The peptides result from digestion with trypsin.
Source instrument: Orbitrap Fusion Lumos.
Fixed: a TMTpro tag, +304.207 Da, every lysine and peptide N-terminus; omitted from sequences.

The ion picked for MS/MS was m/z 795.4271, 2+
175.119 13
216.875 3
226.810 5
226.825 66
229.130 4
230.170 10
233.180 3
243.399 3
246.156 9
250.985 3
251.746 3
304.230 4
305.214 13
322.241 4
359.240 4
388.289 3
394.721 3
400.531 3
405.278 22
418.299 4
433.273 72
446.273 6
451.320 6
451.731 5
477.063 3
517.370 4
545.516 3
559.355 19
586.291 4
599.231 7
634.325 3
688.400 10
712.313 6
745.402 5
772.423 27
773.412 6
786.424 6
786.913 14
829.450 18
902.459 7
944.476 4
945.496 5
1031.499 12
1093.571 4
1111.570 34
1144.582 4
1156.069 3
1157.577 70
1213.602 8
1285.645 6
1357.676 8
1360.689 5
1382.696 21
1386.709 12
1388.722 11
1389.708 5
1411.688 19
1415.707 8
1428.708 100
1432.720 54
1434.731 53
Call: QPS(fo)QEELSIAR
Certainty: fairly confident, 90%
Runners-up: none
Mods: formylation on S3
Calculated monoisotopic mass: 1588.8381 Da
Mass error: +0.9 ppm
Share of listed intensity explained: 37%
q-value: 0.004
Ions assigned:
y1 175.119
y2-NH3 229.130
y2 246.156
cleaved tag 305.214
y3 359.240
a1 405.278
b1 433.273
y4 446.273
y5 559.355
PS(fo)QEE internal 599.231
y6 688.400
PS(fo)QEEL internal 712.313
b4 773.412
parent-H2O++ 786.424
parent-NH3++ 786.913
b5 902.459
y8 945.496
b6 1031.499
b7 1144.582
y10 1157.577
b8-H2O 1213.602